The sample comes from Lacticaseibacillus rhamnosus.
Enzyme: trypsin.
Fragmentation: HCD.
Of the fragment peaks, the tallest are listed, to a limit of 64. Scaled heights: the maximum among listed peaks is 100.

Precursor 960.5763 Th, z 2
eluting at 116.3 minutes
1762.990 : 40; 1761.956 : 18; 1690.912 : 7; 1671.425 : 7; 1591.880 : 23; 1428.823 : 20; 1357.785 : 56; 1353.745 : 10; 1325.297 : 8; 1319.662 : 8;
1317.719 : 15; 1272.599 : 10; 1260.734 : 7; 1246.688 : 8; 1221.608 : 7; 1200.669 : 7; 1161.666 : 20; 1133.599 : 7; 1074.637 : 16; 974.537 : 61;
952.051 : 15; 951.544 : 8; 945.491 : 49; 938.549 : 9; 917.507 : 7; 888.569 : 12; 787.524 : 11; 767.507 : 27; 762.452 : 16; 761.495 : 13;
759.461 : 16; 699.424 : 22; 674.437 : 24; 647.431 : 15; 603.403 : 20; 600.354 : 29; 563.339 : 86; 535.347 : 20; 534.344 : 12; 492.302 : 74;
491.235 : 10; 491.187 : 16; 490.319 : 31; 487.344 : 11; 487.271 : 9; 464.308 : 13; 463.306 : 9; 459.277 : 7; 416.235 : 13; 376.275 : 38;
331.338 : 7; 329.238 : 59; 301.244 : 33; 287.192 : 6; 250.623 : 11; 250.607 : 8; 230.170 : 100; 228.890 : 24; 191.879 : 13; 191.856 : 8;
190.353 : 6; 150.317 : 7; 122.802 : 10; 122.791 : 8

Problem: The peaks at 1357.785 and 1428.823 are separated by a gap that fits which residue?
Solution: The peaks are 71.038 apart, matching alanine (A) with residue mass 71.037.

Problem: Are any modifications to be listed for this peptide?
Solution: Yes, the peptide is modified: a TMT 6/10/11-plex tag on the N-terminus and a TMT 6/10/11-plex tag on K14.

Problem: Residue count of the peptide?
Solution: Its length is 14 residues.

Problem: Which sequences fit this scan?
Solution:
  [TMT6plex]-VYAPVSGETLALNK[TMT6plex] - 0.90

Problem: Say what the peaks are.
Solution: 230.170: whole tag; 301.244: a1; 329.238: b1; 376.275: y1; 464.308: a2; 490.319: y2; 492.302: b2; 535.347: a3; 563.339: b3; 603.403: y3; 674.437: y4; 759.461: b5; 787.524: y5; 888.569: y6; 952.051: parent-NH3++; 1074.637: y8; 1133.599: b9; 1161.666: y9; 1246.688: b10; 1260.734: y10; 1317.719: b11; 1357.785: y11; 1428.823: y12; 1591.880: y13
Probably mixed in: [TMT6plex]-GEAIVMDPDDLASK[TMT6plex] (2+, m/z 960.02): 416.235: b2; 463.306: y2; 487.271: b3; 534.344: y3; 600.354: b4; 647.431: y4; 699.424: b5; 762.452: y5; 945.491: b7; 974.537: y7; 1272.599: b10; 1319.662: y10